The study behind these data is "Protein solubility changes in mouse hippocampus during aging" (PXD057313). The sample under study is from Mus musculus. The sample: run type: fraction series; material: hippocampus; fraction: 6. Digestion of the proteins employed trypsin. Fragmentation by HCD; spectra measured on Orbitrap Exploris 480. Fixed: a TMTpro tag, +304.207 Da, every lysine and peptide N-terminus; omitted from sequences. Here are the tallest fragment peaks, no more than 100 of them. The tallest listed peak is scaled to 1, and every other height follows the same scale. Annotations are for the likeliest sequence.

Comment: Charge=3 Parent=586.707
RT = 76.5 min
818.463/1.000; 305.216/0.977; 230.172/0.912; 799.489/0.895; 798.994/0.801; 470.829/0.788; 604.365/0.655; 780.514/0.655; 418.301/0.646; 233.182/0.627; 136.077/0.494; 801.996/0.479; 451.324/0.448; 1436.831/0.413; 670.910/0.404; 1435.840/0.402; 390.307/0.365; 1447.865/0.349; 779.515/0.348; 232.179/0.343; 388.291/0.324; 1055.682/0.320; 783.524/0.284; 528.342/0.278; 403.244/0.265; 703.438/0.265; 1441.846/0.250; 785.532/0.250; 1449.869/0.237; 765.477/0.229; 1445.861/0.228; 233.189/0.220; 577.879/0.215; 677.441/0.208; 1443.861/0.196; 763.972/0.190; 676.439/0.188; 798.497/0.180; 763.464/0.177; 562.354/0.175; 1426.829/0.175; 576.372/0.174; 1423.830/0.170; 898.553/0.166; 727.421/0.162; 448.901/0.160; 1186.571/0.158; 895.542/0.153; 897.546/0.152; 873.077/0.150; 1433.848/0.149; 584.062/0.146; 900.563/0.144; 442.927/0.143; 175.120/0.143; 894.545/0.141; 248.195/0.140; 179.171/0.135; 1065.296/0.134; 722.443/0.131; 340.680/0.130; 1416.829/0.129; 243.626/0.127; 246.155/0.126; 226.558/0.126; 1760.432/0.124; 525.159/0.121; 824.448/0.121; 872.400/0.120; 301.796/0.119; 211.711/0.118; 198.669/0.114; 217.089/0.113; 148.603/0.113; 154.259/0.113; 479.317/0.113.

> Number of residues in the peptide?
A total of 8 residues.

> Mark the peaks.
305.22 whole tag | 390.31 a1 | 418.30 b1 | 451.32 y1 | 470.83 y3^2+ | 528.34 y4^2+ | 576.37 a3 | 577.88 y5^2+ | 604.37 b3 | 670.91 y7^2+ | 703.44 b4 | 818.46 b5 | 1055.68 y4

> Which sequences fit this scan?
IGEVDGKK
P(correct): 95%
Not ruled out: nothing close

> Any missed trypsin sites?
1; cleavage was missed after K7.

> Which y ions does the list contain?
y1, y3, y4, y5 and y7.

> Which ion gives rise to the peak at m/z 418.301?
Ion b1 is the peak at m/z 418.301: the first residue (I), charge 1+.